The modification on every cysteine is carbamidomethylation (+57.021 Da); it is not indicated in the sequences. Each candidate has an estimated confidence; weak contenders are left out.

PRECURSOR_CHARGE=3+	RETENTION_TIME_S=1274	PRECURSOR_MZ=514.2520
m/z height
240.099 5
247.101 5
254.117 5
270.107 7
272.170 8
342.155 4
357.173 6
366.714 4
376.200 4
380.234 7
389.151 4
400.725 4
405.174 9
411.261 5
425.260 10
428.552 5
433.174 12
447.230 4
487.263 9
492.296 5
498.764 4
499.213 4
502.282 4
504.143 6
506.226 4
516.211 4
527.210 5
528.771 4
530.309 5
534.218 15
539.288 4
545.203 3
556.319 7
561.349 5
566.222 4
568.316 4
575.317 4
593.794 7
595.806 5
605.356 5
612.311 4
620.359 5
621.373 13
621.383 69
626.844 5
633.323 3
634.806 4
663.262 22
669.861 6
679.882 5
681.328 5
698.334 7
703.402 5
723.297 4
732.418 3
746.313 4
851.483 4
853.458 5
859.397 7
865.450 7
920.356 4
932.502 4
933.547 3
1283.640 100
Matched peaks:
- 1283.640: y11
- 621.383: y5
- 663.262: internal PN(+0.98)GYTE
- 534.218: internal PN(+0.98)GYT
- 433.174: internal PN(+0.98)GY
- 425.260: y3
- 270.107: internal PN(+0.98)G
- 593.794: y10²⁺
- 527.210: b5
- 428.552: y11³⁺
- 240.099: b2-H2O
- 499.213: a5
- 366.714: y6-H2O²⁺
- 498.764: y8-H2O²⁺
- 851.483: y7
- 920.356: b8
- 633.323: y11-H2O²⁺
- 732.418: y6-H2O
Peptide candidates:
- EQPN(+0.98)GYTEPVLHR | strong, 95%
Modified residues: deamidation on N4; Elemental formula: C67H101N19O23; Calculated mass: 1539.7318 Da; Intensity explained: 54%; Source protein: Malate synthase G (glcB, Q57BM8); Species: Brucella abortus; Measured neutral mass: 1539.734 Da; Stretches of unproven order: E1-Q2, N4-G5, T7-E8, P9-V10, L11-R13

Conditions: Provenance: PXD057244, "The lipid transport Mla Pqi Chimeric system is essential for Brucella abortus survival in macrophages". The origin of the sample is Brucella abortus. Cells lysed with DDM buffer and sonicated; avidin blocking; MpcA-StrepTag affinity purification on MagStrep XT beads; FASP tryptic digestion; LC-MS/MS on a timsTOF Pro. Sample conditions: material: cell lysate; extract: Strep-tag affinity pull-down of MpcA (MagStrep XT beads). Cleaved with trypsin. Spectra were acquired on timsTOF Pro.